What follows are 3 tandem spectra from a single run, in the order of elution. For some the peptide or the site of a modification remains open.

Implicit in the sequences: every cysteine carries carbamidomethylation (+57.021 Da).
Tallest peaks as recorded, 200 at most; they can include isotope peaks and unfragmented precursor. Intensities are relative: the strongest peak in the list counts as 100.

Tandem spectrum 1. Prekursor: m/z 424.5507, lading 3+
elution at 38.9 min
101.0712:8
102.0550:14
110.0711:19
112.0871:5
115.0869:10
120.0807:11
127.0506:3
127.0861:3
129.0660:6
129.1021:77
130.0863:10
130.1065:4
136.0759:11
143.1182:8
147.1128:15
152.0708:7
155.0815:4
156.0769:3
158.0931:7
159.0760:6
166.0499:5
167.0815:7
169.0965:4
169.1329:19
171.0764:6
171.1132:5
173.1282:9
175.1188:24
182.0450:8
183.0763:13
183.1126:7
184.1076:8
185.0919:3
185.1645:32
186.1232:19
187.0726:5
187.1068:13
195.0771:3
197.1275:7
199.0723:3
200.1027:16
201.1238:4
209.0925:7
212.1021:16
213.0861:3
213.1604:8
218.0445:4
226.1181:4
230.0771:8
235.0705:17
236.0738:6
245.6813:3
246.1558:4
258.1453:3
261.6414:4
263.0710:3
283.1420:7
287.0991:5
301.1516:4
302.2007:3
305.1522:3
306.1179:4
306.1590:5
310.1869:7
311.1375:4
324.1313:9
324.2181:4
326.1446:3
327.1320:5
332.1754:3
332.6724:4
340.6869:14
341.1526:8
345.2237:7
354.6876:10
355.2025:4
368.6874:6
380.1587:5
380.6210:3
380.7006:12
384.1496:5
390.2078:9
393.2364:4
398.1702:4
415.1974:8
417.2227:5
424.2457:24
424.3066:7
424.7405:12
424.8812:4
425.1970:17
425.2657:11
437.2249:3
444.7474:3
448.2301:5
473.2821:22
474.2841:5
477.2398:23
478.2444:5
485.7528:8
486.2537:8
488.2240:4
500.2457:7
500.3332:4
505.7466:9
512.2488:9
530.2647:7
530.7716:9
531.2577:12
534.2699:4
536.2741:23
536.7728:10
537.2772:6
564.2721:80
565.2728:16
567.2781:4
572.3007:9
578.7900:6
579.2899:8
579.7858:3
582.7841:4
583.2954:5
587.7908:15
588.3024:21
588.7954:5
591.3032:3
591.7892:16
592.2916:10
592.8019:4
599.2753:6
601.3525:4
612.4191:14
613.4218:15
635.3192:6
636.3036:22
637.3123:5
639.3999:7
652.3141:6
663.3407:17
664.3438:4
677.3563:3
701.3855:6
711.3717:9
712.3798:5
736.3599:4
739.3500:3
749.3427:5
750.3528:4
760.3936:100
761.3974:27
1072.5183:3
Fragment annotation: nothing assigned
Best hit: none found

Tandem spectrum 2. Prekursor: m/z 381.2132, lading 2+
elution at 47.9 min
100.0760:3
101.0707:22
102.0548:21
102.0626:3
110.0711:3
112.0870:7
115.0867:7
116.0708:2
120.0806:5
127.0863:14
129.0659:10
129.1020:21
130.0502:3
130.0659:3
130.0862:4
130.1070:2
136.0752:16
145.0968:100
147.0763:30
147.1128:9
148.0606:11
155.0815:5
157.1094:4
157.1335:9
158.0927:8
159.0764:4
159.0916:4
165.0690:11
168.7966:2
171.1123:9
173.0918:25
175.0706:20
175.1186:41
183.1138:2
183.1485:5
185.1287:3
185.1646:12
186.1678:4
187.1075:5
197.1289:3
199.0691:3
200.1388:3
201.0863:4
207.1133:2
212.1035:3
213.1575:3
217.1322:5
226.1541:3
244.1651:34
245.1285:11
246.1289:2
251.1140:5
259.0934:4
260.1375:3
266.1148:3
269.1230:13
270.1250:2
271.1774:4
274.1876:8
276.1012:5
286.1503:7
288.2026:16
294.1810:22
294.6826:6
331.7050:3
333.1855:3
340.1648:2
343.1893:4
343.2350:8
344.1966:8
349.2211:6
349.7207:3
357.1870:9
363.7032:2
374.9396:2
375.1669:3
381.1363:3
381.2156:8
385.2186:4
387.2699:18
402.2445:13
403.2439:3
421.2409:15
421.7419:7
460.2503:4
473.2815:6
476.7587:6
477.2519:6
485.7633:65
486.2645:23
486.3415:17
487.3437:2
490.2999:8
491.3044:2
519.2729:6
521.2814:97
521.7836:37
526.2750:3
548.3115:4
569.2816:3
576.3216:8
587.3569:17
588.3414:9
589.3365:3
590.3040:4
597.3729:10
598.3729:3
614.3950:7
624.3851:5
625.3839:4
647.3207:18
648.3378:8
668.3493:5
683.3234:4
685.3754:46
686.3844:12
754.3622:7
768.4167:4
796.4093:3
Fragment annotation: y1 147.1128 | y2 244.1651 | y3 343.2350 | y4 490.2999 | y5 587.3569 | y5 2+ 294.1810 | b2 175.0706 | y1-H2O 129.1020 | y1-NH3 130.0862 | y2-H2O 226.1541 | y4-NH3 473.2815 | a2 147.0763 | precursor 2+ 381.2156 | immonium F 120.0806 | y5 2+ 13C 294.6826 | y4 13C 491.3044
Best hit: SSPFVPK
Reliability: fair
Also possible: n/a

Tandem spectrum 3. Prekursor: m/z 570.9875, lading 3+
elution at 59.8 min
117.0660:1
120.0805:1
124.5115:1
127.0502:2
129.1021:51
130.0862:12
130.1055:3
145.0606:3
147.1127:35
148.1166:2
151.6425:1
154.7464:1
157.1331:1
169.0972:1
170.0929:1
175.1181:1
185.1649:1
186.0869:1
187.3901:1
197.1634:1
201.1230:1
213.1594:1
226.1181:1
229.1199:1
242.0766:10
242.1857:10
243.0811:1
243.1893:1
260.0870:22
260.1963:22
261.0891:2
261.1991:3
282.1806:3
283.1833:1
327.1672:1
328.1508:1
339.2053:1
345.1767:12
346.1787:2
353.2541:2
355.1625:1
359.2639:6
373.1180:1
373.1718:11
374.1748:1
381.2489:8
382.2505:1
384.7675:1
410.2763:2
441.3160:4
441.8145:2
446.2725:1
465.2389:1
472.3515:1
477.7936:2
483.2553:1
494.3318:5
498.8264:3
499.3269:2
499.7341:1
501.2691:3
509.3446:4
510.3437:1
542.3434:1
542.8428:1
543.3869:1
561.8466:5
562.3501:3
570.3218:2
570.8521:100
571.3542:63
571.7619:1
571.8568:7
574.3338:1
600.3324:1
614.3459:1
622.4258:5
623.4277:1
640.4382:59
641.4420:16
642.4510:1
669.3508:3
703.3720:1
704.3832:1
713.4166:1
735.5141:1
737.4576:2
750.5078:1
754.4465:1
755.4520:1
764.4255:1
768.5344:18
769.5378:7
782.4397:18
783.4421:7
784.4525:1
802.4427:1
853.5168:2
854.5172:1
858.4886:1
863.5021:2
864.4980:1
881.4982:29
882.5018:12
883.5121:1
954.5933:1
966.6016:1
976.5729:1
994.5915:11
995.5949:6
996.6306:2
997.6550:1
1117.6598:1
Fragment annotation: nothing assigned
Best hit: not identified
Seems to contain ions of: ALKPLNASNVEQATVR/3 at m/z 570.99, with y1 175.1181 | b4 410.2763 | y4 446.2725 | y5 574.3338 | y6 703.3720 | y7 802.4427

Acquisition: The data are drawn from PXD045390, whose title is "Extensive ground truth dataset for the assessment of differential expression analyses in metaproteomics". The protease here was trypsin. Measured on Orbitrap Exploris 480 (HCD).